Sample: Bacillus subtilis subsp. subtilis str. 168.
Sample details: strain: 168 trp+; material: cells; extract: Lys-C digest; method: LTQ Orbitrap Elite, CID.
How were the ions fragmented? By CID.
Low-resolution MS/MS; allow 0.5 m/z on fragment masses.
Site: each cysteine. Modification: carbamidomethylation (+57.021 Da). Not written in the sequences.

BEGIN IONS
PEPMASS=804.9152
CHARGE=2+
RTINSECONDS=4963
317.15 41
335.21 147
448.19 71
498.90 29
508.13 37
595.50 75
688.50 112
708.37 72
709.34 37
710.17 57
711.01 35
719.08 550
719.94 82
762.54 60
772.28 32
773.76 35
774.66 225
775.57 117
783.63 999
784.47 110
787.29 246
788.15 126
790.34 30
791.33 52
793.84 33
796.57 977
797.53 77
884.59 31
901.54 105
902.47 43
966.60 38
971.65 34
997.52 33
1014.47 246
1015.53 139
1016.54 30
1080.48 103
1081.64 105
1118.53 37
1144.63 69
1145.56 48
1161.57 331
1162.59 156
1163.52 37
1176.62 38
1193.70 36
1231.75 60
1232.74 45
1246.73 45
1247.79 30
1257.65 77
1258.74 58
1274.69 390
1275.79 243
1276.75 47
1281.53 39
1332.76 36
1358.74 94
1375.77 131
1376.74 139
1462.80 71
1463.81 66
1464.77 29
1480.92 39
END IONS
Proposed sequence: (+43.01)-ESGVAREELFITSK
Est. probability: 0.90
Not ruled out: none
Modified residues: carbamylation on the N-terminus | Monoisotopic mass: 1607.8155 Da | Intensity explained: 49% | Backbone bonds with an ion: 11 of 13 | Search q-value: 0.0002 | Source protein: Glyoxal reductase (yvgN, O32210) | Taxon: Bacillus subtilis | Neutral mass: 1607.816 Da
Annotation:
m/z 317.15: b3
m/z 335.21: y3
m/z 448.19: y4
m/z 595.50: y5
m/z 688.50: b12++
m/z 708.37: y6
m/z 709.34: y6 M+1
m/z 719.08: y13++
m/z 772.28: b7
m/z 901.54: b8
m/z 902.47: b8 M+1
m/z 966.60: y8
m/z 997.52: b9-NH3
m/z 1014.47: b9
m/z 1015.53: b9 M+1
m/z 1144.63: b10-NH3
m/z 1145.56: b10-NH3 M+1
m/z 1161.57: b10
m/z 1162.59: b10 M+1
m/z 1176.62: y10-NH3
m/z 1193.70: y10
m/z 1246.73: a11
m/z 1257.65: b11-NH3
m/z 1258.74: b11-NH3 M+1
m/z 1274.69: b11
m/z 1275.79: b11 M+1
m/z 1332.76: y12-NH3
m/z 1358.74: b12-NH3
m/z 1375.77: b12
m/z 1376.74: b12 M+1
m/z 1462.80: b13
m/z 1463.81: b13 M+1